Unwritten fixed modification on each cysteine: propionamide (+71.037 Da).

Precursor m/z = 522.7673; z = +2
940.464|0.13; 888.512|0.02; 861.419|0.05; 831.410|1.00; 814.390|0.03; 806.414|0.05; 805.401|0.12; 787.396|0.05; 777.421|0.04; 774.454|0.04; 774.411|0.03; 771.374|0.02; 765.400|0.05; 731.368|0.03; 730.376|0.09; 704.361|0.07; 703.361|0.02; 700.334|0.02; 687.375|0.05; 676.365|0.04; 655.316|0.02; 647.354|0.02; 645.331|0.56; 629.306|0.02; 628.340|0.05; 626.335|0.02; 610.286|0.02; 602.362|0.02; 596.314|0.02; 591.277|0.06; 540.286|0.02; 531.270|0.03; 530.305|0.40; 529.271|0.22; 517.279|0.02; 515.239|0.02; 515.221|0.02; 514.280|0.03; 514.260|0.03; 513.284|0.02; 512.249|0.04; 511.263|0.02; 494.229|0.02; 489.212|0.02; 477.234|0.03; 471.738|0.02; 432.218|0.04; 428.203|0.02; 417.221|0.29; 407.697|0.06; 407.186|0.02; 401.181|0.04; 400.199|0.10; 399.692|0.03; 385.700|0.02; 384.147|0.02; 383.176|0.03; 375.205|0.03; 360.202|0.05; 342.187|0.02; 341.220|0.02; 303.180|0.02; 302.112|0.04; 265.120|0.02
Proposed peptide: NVWDIGGQR
How sure: 0.99
Other contenders: -
PTMs: none | Elemental formula: C45H69N15O14 | Precursor error: +5.0 ppm | Matched intensity: 59% | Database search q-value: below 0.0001 | From protein: ADP-ribosylation factor-like protein 3 (ARL3, P36405) | Residues: 64-72 | Neutral mass: 1043.520 Da | Specificity: one end was not made by the enzyme
Labelled peaks: 303.180: y2 +QR; 360.202: y3 +G; 417.221: y4 +G; 530.305: y5 +I; 645.331: y6 +D; 831.410: y7 +W; 400.199: b3 +NVW; 515.221: b4 +D; 342.187: y3-H2O; 513.284: y5-NH3; 814.390: y7-NH3; 407.697: y7-NH3(2+); 383.176: b3-NH3; 302.112: internal WD; 401.181: internal VWD

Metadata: Sample origin: Homo sapiens. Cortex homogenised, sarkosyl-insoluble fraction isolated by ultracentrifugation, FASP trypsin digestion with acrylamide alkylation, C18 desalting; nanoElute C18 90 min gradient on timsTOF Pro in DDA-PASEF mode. The digestion used trypsin. MS instrument: timsTOF Pro.